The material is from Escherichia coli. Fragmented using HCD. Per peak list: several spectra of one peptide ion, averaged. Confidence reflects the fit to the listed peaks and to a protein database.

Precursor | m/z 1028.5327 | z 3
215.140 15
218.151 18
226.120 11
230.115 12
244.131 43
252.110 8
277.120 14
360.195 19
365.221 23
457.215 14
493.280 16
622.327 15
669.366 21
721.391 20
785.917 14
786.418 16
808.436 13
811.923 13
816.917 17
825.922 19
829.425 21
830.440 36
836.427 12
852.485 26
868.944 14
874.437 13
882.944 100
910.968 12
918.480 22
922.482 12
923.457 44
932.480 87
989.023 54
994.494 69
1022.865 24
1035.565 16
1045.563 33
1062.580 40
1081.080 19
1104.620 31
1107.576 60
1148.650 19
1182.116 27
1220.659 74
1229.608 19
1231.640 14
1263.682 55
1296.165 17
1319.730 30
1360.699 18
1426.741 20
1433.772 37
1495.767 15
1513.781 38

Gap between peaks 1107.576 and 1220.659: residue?
For a gap of 113.083, the match is leucine or isoleucine (L/I), with residue mass 113.084.

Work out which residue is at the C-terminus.
The residue is lysine (K).

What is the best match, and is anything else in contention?
1. IFDRYLNLLDYSHNVLLASDVEQFAK [99%]

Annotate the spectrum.
218.151  y2
365.221  y3
493.280  y4
622.327  y5
721.391  y6
836.427  y7
923.457  y8
994.494  y9
1107.576  y10
1220.659  y11
1319.730  y12
1433.772  y13
785.917  y14(2+)
829.425  y15(2+)
910.968  y16(2+)
808.436  b6
922.482  b7
1035.565  b8
1148.650  b9
1263.682  b10
1426.741  b11
1513.781  b12
825.922  b13(2+)
882.944  b14(2+)
932.480  b15(2+)
989.023  b16(2+)
1045.563  b17(2+)
1081.080  b18(2+)
1182.116  b20(2+)
1231.640  b21(2+)
1296.165  b22(2+)
1495.767  b12-H2O
816.917  b13-H2O(2+)
874.437  b14-NH3(2+)
1022.865  prec-NH3(3+)
252.110  int(HN)
786.418  y14(2+) isotope

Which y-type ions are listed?
y2, y3, y4, y5, y6, y7, y8, y9, y10, y11, y12, y13, y14, y15 and y16.

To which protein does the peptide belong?
Tail-specific protease (prc, P23865), residues 70 to 95.